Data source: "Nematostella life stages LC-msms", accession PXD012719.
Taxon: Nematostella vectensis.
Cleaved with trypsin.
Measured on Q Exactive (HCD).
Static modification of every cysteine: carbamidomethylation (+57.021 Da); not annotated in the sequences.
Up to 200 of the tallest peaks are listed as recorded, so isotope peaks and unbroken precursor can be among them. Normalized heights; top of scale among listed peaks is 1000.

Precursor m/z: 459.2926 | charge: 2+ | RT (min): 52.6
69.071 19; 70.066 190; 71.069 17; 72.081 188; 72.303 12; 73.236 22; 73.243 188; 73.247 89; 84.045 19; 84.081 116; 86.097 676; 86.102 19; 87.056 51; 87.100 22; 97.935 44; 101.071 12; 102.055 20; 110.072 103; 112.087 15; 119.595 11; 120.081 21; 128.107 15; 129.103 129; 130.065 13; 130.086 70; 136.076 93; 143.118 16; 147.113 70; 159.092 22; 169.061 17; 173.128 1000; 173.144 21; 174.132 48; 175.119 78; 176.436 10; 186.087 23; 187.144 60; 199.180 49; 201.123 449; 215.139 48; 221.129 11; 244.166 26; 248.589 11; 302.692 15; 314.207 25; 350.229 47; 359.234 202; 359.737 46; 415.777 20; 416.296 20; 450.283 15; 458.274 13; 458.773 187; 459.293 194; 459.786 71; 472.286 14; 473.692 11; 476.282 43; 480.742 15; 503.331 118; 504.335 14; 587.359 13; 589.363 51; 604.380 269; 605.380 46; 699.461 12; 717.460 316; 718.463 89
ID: SILTSLRK
Confidence in the match: 99%
Elemental formula: C40H76N12O12 | Matched intensity: 69% | Bonds covered: 6 of 7 | Species: Nematostella vectensis | Order not fixed by the main ion series: L6-R7
Assignments: 84.081 imm. K-NH3, 86.097 imm. L/I, 87.100 imm. L/I isotope, 112.087 imm. R-NH3, 129.103 y1-H2O, 130.086 y1-NH3, 147.113 y1, 173.128 a2, 174.132 a2 isotope, 187.144 int LT-CO, 201.123 b2, 215.139 int LT, 302.692 y5++, 314.207 b3, 350.229 y6-H2O++, 359.234 y6++, 359.737 y6++ isotope, 415.777 y7++, 416.296 y3, 450.283 parent-H2O++, 458.274 int TSLR, 459.293 parent++, 503.331 y4, 504.335 y4 isotope, 604.380 y5, 605.380 y5 isotope, 717.460 y6, 718.463 y6 isotope